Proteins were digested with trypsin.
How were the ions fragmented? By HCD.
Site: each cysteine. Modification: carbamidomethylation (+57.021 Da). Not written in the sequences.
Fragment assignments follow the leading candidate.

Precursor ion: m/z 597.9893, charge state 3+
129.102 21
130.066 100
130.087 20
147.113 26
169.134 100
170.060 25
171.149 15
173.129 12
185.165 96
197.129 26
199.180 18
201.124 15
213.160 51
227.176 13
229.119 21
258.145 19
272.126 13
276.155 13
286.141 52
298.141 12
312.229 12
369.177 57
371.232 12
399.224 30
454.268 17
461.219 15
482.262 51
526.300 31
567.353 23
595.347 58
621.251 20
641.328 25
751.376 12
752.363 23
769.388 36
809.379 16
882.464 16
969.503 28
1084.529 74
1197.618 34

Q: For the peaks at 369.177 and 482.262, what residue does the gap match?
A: Gap 113.085: leucine or isoleucine (L/I), residue mass 113.084.

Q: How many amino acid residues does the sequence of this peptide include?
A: Residue count: 16.

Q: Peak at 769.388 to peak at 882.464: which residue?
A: For a gap of 113.076, the match is leucine or isoleucine (L/I), with residue mass 113.084.

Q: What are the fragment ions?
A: y1-H2O at 129.102, y1-NH3 at 130.087, y1 at 147.113, a2 at 169.134, int SL-CO at 173.129, b2 at 197.129, int LL-CO at 199.180, int SL at 201.124, int LL at 227.176, int DL at 229.119, y2-H2O at 258.145, int VGD at 272.126, y2 at 276.155, int GDL at 286.141, b4 at 369.177, y3-H2O at 371.232, int GDLL at 399.224, a5 at 454.268, b5 at 482.262, y4 at 526.300, a6 at 567.353, b6 at 595.347, y5 at 641.328, y6-H2O at 751.376, y6-NH3 at 752.363, y6 at 769.388, y7 at 882.464, y8 at 969.503, y9 at 1084.529, y10 at 1197.618

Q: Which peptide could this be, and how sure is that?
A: PVGDLLIDSLQDHIEK
Est. probability: 0.90
Not ruled out: PVGDLLIDSLQDHLEK, 0.10
Leucine and isoleucine cannot be told apart here.

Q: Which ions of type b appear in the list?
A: b2, b4, b5 and b6.

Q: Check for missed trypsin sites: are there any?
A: The peptide contains none.

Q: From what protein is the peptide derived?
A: Utrophin (UTRN, P46939), residues 2719 to 2734 (other genes whose proteins hold it: 1).